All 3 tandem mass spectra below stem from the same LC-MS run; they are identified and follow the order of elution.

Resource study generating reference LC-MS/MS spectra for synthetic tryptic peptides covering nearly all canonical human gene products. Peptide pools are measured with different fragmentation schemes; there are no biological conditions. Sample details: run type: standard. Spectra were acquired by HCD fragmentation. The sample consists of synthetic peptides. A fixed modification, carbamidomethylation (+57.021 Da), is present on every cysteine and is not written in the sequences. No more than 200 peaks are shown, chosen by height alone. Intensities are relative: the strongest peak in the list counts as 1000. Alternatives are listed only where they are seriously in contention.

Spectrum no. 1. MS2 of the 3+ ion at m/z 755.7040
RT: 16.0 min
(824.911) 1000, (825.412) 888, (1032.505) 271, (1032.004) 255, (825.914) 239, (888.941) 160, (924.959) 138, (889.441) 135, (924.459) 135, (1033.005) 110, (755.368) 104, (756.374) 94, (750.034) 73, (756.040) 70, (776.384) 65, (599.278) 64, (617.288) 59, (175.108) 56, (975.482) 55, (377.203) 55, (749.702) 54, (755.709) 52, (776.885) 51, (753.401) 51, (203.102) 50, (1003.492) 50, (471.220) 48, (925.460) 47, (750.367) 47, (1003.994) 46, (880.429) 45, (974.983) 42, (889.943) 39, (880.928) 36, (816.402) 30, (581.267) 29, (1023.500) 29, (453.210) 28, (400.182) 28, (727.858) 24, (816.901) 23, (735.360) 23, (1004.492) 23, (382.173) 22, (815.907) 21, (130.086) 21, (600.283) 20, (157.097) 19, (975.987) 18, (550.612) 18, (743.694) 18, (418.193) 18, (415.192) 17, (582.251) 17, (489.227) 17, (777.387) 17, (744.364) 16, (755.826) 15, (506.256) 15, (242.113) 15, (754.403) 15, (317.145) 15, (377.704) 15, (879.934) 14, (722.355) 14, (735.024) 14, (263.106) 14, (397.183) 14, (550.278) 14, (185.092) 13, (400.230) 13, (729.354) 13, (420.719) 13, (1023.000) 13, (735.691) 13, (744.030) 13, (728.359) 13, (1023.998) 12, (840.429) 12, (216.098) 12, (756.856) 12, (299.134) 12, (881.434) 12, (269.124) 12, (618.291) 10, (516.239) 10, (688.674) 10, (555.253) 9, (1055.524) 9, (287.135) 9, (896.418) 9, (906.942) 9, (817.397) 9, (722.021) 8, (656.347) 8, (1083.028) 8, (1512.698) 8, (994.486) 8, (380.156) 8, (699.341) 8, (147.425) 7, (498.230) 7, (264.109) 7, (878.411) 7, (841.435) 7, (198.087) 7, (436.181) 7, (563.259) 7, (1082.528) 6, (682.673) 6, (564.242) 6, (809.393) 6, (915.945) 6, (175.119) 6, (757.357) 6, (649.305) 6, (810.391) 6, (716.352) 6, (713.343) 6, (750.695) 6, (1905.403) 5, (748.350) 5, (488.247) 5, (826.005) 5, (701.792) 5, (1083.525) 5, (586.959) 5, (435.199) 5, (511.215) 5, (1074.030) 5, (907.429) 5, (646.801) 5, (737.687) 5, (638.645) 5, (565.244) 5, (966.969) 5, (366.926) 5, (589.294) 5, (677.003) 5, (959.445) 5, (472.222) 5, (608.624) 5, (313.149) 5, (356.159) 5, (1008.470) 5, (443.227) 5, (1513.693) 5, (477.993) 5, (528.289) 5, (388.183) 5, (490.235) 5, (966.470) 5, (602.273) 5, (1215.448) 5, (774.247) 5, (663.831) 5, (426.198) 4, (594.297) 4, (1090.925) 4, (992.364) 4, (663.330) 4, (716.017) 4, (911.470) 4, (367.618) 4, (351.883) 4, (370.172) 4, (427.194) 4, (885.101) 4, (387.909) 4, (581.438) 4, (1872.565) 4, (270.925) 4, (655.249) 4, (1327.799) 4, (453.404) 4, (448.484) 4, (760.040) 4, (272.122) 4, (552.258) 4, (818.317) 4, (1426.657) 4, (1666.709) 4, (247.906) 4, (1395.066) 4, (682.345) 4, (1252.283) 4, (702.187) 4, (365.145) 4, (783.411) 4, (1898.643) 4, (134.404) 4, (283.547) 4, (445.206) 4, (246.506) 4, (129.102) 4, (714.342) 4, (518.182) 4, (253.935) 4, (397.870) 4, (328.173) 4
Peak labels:
175.12: y1
400.23: y3
528.29: y4
656.35: y6
753.40: y7
377.20: y7^2
840.43: y8
420.72: y8^2
911.47: y9
1055.52: y11
663.83: y13^2
699.34: y14^2
727.86: y15^2
776.38: y16^2
824.91: y17^2
888.94: y18^2
924.46: y19^2
974.98: y20^2
1003.49: y21^2
1032.00: y22^2
1082.53: y23^2
722.02: y23^3
203.10: b2
317.15: b4
418.19: b5
489.23: b6
617.29: b7
649.31: b14^2
713.34: b16^2
1512.70: b17
815.91: y17-H2O^2
816.40: y17-NH3^2
879.93: y18-H2O^2
880.43: y18-NH3^2
915.95: y19-NH3^2
966.47: y20-NH3^2
994.49: y21-H2O^2
1023.00: y22-H2O^2
185.09: b2-H2O
242.11: b3-H2O
299.13: b4-H2O
400.18: b5-H2O
471.22: b6-H2O
599.28: b7-H2O
175.11: a2
589.29: a7
749.70: precursor-H2O^3
755.71: precursor^3
198.09: int. TGG-H2O
216.10: int. TGG
287.14: int. GGTA
313.15: int. GASP
594.30: int. PPGARD
377.70: y7^2 M+1
472.22: b6-H2O M+1
490.24: b6 M+1
600.28: b7-H2O M+1
618.29: b7 M+1
722.36: y23^3 M+1
728.36: y15^2 M+1
750.03: precursor-H2O^3 M+1
750.37: precursor-H2O^3 M+2
750.70: precursor-H2O^3 M+3
754.40: y7 M+1
756.04: precursor^3 M+1
756.37: precursor^3 M+2
776.89: y16^2 M+1
777.39: y16^2 M+2
816.90: y17-NH3^2 M+1
817.40: y17-NH3^2 M+2
825.41: y17^2 M+1
825.91: y17^2 M+2
841.44: y8 M+1
880.93: y18-NH3^2 M+1
881.43: y18-NH3^2 M+2
889.44: y18^2 M+1
889.94: y18^2 M+2
924.96: y19^2 M+1
925.46: y19^2 M+2
966.97: y20-NH3^2 M+1
975.48: y20^2 M+1
975.99: y20^2 M+2
1003.99: y21^2 M+1
1004.49: y21^2 M+2
1023.50: y22-H2O^2 M+1
1024.00: y22-H2O^2 M+2
1032.51: y22^2 M+1
1033.01: y22^2 M+2
1083.03: y23^2 M+1
1083.53: y23^2 M+2
1513.69: b17 M+1
Call: TTGGTAQPPGARDSGASPGAQPQR
Estimated confidence: 90%
Close rivals: nothing close

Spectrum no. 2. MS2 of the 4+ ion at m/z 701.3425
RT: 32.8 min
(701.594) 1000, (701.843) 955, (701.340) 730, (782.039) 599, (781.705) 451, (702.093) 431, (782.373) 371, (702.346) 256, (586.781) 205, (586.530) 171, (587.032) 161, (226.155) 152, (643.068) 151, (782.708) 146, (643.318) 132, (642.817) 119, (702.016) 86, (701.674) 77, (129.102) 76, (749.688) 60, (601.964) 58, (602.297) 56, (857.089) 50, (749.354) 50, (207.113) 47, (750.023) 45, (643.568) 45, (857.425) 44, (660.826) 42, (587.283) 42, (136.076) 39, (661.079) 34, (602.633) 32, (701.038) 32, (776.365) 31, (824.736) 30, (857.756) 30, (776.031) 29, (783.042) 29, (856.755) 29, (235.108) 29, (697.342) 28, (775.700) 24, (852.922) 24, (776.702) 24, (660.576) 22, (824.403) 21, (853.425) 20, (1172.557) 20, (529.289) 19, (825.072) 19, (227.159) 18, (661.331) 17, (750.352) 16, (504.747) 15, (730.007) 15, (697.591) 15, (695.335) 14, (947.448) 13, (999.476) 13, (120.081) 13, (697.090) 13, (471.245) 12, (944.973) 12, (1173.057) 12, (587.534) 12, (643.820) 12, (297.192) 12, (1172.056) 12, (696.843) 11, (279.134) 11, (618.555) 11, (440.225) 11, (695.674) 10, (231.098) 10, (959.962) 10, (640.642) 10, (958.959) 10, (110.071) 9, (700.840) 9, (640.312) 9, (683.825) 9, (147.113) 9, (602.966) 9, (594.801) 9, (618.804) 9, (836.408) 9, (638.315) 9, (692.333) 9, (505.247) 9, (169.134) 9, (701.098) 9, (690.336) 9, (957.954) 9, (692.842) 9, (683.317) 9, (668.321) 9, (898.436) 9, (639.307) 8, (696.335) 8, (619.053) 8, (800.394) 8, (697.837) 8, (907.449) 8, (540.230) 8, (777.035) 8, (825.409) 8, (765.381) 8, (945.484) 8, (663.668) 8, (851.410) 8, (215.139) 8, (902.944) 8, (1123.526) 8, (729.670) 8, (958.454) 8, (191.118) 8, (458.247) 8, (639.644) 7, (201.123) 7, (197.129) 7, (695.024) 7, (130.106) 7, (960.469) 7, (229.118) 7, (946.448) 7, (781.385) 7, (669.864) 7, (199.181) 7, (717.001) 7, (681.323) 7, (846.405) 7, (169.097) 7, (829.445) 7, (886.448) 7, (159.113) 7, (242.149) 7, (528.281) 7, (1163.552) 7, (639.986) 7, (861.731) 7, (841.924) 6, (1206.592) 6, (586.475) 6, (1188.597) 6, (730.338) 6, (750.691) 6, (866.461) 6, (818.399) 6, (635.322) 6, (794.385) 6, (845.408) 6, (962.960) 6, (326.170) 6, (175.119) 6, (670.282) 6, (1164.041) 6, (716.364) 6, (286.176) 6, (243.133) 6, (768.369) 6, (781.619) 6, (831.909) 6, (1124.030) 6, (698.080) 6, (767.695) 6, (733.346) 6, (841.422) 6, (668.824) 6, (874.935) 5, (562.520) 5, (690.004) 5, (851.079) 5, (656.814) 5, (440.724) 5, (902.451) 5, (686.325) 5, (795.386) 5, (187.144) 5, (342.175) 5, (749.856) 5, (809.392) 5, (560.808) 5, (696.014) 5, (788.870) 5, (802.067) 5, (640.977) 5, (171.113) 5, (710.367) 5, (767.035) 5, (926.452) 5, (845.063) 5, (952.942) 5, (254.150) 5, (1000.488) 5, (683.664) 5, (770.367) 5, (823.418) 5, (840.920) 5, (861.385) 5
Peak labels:
175.12: y1
440.23: y8^2
504.75: y9^2
902.45: y15^2
601.96: y15^3
959.96: y16^2
640.31: y16^3
683.32: y17^3
717.00: y18^3
749.35: y19^3
1172.06: y20^2
781.71: y20^3
824.40: y21^3
618.56: y21^4
856.76: y22^3
642.82: y22^4
660.58: y23^4
235.11: b2
999.48: b9
831.91: b14-NH3^2
207.11: a2
696.84: precursor-H2O^4
697.09: precursor-NH3^4
701.34: precursor^4
297.19: int. APK
540.23: int. PPTED
120.08: immonium F
136.08: immonium Y
440.72: y8^2 M+1
505.25: y9^2 M+1
602.30: y15^3 M+1
602.63: y15^3 M+2
602.97: y15^3 M+3
618.80: y21^4 M+1
619.05: y21^4 M+2
640.64: y16^3 M+1
640.98: y16^3 M+2
643.07: y22^4 M+1
643.32: y22^4 M+2
643.57: y22^4 M+3
660.83: y23^4 M+1
661.08: y23^4 M+2
661.33: y23^4 M+3
697.34: precursor-NH3^4 M+1
697.59: precursor-NH3^4 M+2
697.84: precursor-NH3^4 M+3
701.59: precursor^4 M+1
701.84: precursor^4 M+2
702.09: precursor^4 M+3
749.69: y19^3 M+1
750.02: y19^3 M+2
750.35: y19^3 M+3
782.04: y20^3 M+1
782.37: y20^3 M+2
782.71: y20^3 M+3
824.74: y21^3 M+1
825.07: y21^3 M+2
825.41: y21^3 M+3
857.09: y22^3 M+1
857.43: y22^3 M+2
857.76: y22^3 M+3
960.47: y16^2 M+1
1000.49: b9 M+1
1172.56: y20^2 M+1
1173.06: y20^2 M+2
Call: YAPKPPTEDTYLRFDEYGSSGRPR
Estimated confidence: 90%
Close rivals: nothing close

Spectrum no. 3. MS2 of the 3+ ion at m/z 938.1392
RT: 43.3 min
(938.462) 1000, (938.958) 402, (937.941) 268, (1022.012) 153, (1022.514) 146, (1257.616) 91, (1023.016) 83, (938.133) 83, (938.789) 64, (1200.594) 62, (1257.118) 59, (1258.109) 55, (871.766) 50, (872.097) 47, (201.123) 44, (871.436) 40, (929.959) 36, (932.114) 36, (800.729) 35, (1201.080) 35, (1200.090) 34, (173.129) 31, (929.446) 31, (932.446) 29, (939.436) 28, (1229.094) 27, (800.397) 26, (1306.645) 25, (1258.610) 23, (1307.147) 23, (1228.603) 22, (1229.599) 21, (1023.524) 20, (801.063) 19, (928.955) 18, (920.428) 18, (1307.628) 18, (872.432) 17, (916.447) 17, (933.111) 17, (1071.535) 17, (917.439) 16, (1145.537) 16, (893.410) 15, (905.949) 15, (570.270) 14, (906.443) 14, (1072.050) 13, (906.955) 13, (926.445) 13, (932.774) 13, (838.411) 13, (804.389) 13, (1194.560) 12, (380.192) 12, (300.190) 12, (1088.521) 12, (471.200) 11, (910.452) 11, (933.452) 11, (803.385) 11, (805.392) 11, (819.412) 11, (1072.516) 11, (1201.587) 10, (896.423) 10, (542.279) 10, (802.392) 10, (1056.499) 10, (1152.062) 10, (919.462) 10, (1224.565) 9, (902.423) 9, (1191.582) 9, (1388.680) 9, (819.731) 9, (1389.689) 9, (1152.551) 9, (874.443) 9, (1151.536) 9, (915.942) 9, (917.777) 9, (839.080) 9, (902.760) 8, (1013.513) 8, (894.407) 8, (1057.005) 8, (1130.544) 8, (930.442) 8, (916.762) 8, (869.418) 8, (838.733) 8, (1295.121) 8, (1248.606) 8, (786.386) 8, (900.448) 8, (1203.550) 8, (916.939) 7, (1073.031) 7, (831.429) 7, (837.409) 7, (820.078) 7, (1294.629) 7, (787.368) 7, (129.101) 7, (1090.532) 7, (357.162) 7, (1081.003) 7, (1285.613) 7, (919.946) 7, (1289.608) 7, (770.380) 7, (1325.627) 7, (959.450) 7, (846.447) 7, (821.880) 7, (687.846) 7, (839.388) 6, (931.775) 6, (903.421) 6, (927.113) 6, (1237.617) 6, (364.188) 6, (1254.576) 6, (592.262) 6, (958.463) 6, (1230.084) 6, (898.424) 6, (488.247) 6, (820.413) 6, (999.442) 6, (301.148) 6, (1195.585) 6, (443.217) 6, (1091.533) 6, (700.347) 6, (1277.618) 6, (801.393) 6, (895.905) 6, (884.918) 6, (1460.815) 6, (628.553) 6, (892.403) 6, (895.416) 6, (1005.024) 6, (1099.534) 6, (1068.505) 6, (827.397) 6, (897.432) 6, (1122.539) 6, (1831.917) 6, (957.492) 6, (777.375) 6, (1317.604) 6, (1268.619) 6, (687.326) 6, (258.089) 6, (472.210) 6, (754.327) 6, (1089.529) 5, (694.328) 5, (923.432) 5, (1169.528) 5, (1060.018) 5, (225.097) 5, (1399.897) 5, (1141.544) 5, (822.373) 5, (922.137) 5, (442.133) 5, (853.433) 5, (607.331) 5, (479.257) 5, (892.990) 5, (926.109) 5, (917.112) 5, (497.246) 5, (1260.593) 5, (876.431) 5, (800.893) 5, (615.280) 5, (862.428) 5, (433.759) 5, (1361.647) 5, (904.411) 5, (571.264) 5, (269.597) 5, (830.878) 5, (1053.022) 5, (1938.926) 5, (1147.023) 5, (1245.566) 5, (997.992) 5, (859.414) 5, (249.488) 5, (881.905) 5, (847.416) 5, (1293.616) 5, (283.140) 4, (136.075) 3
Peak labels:
957.49: y7
800.40: y12^2
1022.01: y16^2
1071.54: y17^2
1200.09: y19^2
1228.60: y20^2
1257.12: y21^2
838.41: y21^3
1306.65: y22^2
871.44: y22^3
201.12: b2
300.19: b3
770.38: b8
129.10: y1-H2O
1068.51: y8-NH3
928.96: y14-H2O^2
929.45: y14-NH3^2
1013.51: y16-NH3^2
1191.58: y19-NH3^2
1248.61: y21-NH3^2
1195.59: b12-H2O
173.13: a2
938.13: precursor^3
800.89: y12^2 M+1
801.39: y12^2 M+2
871.77: y22^3 M+1
872.10: y22^3 M+2
872.43: y22^3 M+3
1022.51: y16^2 M+1
1023.02: y16^2 M+2
1023.52: y16^2 M+3
1200.59: y19^2 M+1
1257.62: y21^2 M+1
1258.11: y21^2 M+2
1258.61: y21^2 M+3
1307.15: y22^2 M+1
Call: SIVGGPCVPAFQQCILQHTWTERK
Estimated confidence: 90%
Close rivals: nothing close